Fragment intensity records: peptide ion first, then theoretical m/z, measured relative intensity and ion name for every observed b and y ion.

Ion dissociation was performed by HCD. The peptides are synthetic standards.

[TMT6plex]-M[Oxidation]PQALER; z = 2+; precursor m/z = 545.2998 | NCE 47
175.1190	999	y1
304.1616	80	y2
357.2007	40	y6(2+)
377.2056	130	b1
417.2456	50	y3
488.2827	90	y4
602.3170	40	b3
616.3413	50	y5
673.3541	40	b4
713.3940	549	y6
786.4381	20	b5

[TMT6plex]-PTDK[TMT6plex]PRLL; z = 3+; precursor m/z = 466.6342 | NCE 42
132.1019	110	y1
245.1860	60	y2
401.2871	40	y3
428.3025	699	y5(2+)
450.7814	779	b4(2+)
485.8160	60	y6(2+)
498.3398	250	y4
536.3398	70	y7(2+)
543.2976	999	b3
970.6247	30	y6
1071.6724	60	y7

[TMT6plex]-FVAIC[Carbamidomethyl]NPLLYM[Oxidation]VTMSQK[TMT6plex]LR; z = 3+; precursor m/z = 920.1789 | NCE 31
175.1190	156	y1
377.2386	219	b1
476.3070	219	b2
496.2997	94	y6(2+)
546.8235	94	y7(2+)
547.3442	312	b3
596.3577	62	y8(2+)
660.4282	406	b4
751.4070	125	y10(2+)
820.4589	219	b5
860.5515	219	y5
913.0175	219	y13(2+)
934.5018	999	b6
991.5920	250	y6
1050.0543	125	y15(2+)
1092.6396	468	y7
1106.5963	94	y16(2+)
1142.1149	187	y17(2+)
1144.6387	250	b8
1191.7081	406	y8
1257.7227	281	b9
1292.7089	125	b18(2+)
1338.7435	125	y9
1501.8068	156	y10
1614.8909	94	y11

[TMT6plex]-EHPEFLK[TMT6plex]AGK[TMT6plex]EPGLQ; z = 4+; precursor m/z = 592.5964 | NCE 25
147.0764	110	y1
248.6395	50	b2(2+)
260.1605	20	y2
297.1659	10	b3(2+)
359.2128	30	b1
361.6872	230	b4(2+)
414.2347	190	y4
435.2214	70	b5(2+)
447.2640	140	b7(3+)
470.9430	90	b8(3+)
489.9502	10	b9(3+)
491.7634	20	b6(2+)
496.2717	569	b2
514.8005	20	y8(2+)
543.2773	10	y5
549.3395	70	y11(3+)
592.3538	999	y12(3+)
609.0361	90	b10(3+)
624.7047	709	y13(3+)
652.0504	440	b11(3+)
670.3923	30	b7(2+)
693.4294	90	y9(2+)
703.4084	70	b13(3+)
722.3671	10	b4
741.1031	330	b14(3+)
749.9715	60	y10(2+)
823.5057	130	y11(2+)
888.0270	20	y12(2+)
936.5534	30	y13(2+)
957.5566	30	y7
1028.5938	40	y8

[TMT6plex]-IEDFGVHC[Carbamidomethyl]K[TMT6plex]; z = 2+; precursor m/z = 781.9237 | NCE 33
343.2543	280	b1
376.2757	330	y1
472.2969	240	b2
536.3064	609	y2
587.3238	999	b3
673.3653	589	y3
734.3922	200	b4
772.4337	80	y4
791.4137	390	b5
829.4552	270	y5
890.4821	470	b6
976.5236	719	y6
1027.5410	290	b7
1091.5505	220	y7
1187.5717	60	b8
1220.5931	420	y8

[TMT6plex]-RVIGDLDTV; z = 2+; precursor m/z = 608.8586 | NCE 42
118.0863	70	y1
219.1339	120	y2
328.2263	20	b4(2+)
385.7397	999	b5(2+)
442.2818	40	b6(2+)
485.3397	20	b2
499.7953	699	b7(2+)
550.3191	30	b8(2+)
598.4238	10	b3
655.4453	20	b4
770.4722	250	b5
883.5563	30	b6
998.5832	130	b7

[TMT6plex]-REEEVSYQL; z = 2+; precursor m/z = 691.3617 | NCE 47
132.1019	220	y1
260.1605	30	y2
386.2713	210	b1
387.2032	999	b4(2+)
436.7374	200	b5(2+)
480.2534	230	b6(2+)
515.3139	70	b2
561.7851	20	b7(2+)
644.3565	210	b3
738.3668	20	y6
773.3991	490	b4
872.4675	110	b5
959.4995	110	b6
1122.5629	20	b7

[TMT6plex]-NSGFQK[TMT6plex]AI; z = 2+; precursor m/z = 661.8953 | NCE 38
344.2131	709	b1
431.2452	430	b2
488.2666	370	b3
560.3969	470	y3
560.8294	999	b6(2+)
596.3480	549	b7(2+)
635.3350	519	b4
688.4555	230	y4
763.3936	509	b5
835.5239	160	y5
892.5453	330	y6
979.5774	400	y7

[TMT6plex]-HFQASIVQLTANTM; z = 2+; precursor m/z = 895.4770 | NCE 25
251.1060	129	y2
365.1489	97	y3
367.2291	64	b1
436.1860	32	y4
506.7925	290	b7(2+)
514.2975	64	b2
537.2337	129	y5
570.8218	999	b8(2+)
627.3638	548	b9(2+)
642.3561	64	b3
650.3178	97	y6
677.8876	354	b10(2+)
713.3932	129	b4
770.4277	193	b12(2+)
778.3763	64	y7
800.4252	129	b5
820.9515	387	b13(2+)
877.4448	32	y8
913.5093	354	b6
1012.5778	548	b7
1140.6364	290	b8
1253.7203	226	b9
1354.7681	64	b10
1425.8052	32	b11

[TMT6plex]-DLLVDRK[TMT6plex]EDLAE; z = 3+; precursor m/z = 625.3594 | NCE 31
148.0604	80	y1
219.0975	120	y2
345.1971	240	b1
458.2812	120	b2
471.2845	120	b6(2+)
545.3087	999	y7(2+)
571.3653	240	b3
670.4337	80	b4
708.8984	80	y10(2+)
765.4404	320	y11(2+)
785.4606	440	b5
864.0088	40	b11(2+)
933.5090	80	y6

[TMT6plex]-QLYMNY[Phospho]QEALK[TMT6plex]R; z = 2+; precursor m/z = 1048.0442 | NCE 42
175.1190	230	y1
358.2288	999	b1
471.3128	440	b2
532.3768	80	y2
634.3762	260	b3
645.4609	40	y3
716.4980	150	y4
765.4167	80	b4
845.5406	40	y5
879.4596	110	b5
973.5992	20	y6
1122.4893	10	b6
1216.6289	10	y7

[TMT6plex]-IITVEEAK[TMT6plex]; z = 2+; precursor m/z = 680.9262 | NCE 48
343.2543	999	b1
376.2757	310	y1
447.3128	250	y2
456.3383	410	b2
557.3860	290	b3
576.3555	60	y3
656.4544	70	b4
705.3980	90	y4
785.4970	90	b5
804.4664	40	y5
905.5141	30	y6
914.5396	20	b6
1018.5982	20	y7

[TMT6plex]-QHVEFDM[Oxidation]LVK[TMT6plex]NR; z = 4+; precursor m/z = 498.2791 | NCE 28
120.0811	31	immonium F
175.1190	31	y1
248.1475	375	b2(2+)
297.6817	281	b3(2+)
323.7135	16	y3(2+)
358.2288	140	b1
362.2030	406	b4(2+)
373.2477	47	y4(2+)
423.2392	16	y8(3+)
429.7898	47	y5(2+)
435.7372	47	b5(2+)
493.2507	156	b6(2+)
495.2877	999	b2
499.2762	359	y10(3+)
503.3075	156	y6(2+)
560.8209	156	y7(2+)
566.7684	47	b7(2+)
594.3561	47	b3
634.3552	453	y8(2+)
698.8765	609	y9(2+)
723.3987	31	b4
748.4106	94	y10(2+)

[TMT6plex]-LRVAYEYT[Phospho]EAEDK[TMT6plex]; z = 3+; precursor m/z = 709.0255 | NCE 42
250.1813	200	b2(2+)
299.7155	30	b3(2+)
335.2341	110	b4(2+)
343.2543	90	b1
376.2757	999	y1
416.7657	100	b5(2+)
481.2870	699	b6(2+)
491.3027	460	y2
499.3554	70	b2
562.8187	120	b7(2+)
598.4238	20	b3
620.3453	390	y3
669.4609	30	b4
691.3824	490	y4
820.4250	150	y5
832.5242	80	b5
961.5668	260	b6
1124.6301	30	b7